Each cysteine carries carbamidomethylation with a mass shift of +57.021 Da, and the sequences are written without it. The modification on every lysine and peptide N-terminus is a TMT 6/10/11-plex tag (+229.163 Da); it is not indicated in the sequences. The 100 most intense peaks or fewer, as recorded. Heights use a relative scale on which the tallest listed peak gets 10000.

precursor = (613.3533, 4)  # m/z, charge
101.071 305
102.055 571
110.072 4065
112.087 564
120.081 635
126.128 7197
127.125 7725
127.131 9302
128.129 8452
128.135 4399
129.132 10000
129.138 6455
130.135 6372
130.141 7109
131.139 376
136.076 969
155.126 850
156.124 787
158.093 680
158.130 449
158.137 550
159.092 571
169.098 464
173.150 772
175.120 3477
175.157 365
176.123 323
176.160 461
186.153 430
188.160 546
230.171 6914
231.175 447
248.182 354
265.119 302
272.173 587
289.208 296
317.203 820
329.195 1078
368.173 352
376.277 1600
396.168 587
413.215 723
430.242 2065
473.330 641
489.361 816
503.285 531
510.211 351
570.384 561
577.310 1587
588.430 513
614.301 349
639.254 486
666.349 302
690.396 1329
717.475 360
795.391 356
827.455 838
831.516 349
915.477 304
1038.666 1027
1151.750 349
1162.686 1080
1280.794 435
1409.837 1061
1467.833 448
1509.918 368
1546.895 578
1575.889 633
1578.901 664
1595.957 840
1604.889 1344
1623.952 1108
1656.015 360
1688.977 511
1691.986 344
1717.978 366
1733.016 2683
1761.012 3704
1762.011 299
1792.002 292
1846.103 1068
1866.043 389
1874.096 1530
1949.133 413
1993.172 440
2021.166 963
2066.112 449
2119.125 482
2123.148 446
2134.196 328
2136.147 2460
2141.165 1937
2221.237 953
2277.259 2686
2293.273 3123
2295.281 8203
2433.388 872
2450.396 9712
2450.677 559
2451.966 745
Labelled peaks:
175.120 y(1) +R
430.242 y(4) +PAS
577.310 y(5) +F
690.396 y(6) +I
827.455 y(7) +H
1656.015 y(10) +KNK
2134.196 y(13) +WYE
317.203 b(1) +S
503.285 b(2) +W
666.349 b(3) +Y
795.391 b(4) +E
1623.952 b(7) +KNK
1761.012 b(8) +H
1874.096 b(9) +I
2021.166 b(10) +F
158.093 y(1)-NH3
413.215 y(4)-NH3
289.208 a(1)
1595.957 a(7)
1733.016 a(8)
1846.103 a(9)
1993.172 a(10)
2450.396 prec
102.055 Imm-E
110.072 Imm-H
112.087 Imm-R-NH3
120.081 Imm-F
136.076 Imm-Y
159.092 Imm-W
230.171 cleaved tag
126.128 reporter
127.125 reporter
127.131 reporter
128.129 reporter
128.135 reporter
129.132 reporter
129.138 reporter
130.135 reporter
130.141 reporter
131.139 reporter
176.123 y(1) isotope
231.175 cleaved tag isotope
1762.011 b(8) isotope
Candidate: SWYEKNKHIFPASR 99%
Elemental formula: C106[13C]12H179N26[15N]3O27
Theoretical neutral mass: 2449.3839 Da
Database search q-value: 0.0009
Observed mass: 2449.384 Da
Order taken from the database: K5-K7, P11-S13

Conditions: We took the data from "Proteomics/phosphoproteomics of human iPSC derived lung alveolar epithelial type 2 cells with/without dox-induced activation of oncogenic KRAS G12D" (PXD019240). Sample source (organism): Homo sapiens. Recorded for this sample: strain: iPSC line with NKX2-1 GFP and SFTPC tdTomato reporters; material: iPSC-derived alveolar epithelial type 2 cells; genotype: doxycycline-inducible KRAS G12D in AAVS1; extract: whole proteome; tmt mix: doxycycline vs vehicle. Protein cleavage by trypsin. Recorded on Q Exactive HF-X. Charge deconvolution was applied to those fragments whose charge was readable.